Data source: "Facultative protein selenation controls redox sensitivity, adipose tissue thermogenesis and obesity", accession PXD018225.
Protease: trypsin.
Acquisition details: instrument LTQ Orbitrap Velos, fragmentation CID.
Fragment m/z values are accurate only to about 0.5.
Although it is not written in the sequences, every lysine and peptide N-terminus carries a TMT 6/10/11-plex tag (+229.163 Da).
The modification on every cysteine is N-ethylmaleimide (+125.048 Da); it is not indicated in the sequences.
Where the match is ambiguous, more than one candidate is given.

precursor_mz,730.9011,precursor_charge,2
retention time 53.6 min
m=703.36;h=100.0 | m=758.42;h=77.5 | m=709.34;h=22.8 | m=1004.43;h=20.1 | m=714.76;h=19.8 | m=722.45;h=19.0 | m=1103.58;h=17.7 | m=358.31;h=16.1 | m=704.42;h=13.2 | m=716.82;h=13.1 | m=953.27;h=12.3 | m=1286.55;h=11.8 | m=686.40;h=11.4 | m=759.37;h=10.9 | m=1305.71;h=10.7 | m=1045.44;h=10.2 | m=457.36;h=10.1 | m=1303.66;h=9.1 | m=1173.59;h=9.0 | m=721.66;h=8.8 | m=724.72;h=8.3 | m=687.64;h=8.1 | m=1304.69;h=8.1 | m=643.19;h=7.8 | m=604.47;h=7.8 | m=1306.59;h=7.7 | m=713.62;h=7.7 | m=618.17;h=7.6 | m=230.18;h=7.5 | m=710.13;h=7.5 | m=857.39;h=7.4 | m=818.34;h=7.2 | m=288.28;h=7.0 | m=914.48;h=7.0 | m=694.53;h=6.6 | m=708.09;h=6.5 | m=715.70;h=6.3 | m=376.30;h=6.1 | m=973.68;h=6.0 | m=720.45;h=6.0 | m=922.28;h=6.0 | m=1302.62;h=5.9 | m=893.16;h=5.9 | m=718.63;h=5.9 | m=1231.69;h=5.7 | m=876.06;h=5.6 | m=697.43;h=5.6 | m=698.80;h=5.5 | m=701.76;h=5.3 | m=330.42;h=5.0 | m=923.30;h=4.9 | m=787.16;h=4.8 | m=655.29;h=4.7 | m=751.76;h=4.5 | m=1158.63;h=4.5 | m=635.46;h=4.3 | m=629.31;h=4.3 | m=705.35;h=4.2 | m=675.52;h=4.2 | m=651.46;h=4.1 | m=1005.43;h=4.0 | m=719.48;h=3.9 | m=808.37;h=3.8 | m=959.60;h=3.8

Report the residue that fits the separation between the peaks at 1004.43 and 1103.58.
The step is 99.15; valine (V) has residue mass 99.07 and matches it.

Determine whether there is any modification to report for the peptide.
No modifications to list.

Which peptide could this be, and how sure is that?
QVWDVGMLQR [99%]

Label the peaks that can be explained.
- 703.36: y6
- 758.42: b4
- 1004.43: y8
- 1103.58: y9
- 358.31: b1
- 704.42: y6 13C
- 1286.55: b9
- 686.40: y6-NH3
- 759.37: b4 13C
- 1045.44: b7
- 457.36: b2
- 721.66: parent-H2O++
- 643.19: b3
- 604.47: y5
- 857.39: b5
- 818.34: y7
- 914.48: b6
- 330.42: a1
- 1158.63: b8
- 1005.43: y8 13C